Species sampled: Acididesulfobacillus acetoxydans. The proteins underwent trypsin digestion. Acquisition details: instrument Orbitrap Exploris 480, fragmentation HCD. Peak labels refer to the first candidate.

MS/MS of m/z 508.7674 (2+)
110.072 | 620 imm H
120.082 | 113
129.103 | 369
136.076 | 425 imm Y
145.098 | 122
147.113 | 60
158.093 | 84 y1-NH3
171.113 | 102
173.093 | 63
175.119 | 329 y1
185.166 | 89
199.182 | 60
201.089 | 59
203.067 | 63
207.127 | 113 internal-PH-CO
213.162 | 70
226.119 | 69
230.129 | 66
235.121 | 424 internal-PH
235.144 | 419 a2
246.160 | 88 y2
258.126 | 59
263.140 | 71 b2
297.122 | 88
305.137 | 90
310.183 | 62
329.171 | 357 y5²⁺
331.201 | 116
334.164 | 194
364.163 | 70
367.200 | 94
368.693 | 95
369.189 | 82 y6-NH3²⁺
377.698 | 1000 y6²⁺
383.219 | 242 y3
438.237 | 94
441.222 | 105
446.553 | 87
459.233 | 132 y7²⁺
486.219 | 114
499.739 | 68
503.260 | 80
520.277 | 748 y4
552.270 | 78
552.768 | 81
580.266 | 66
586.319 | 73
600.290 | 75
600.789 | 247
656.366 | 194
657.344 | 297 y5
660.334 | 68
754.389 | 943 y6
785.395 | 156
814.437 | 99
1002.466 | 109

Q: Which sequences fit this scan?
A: VYPHHHAR (confidence 99%)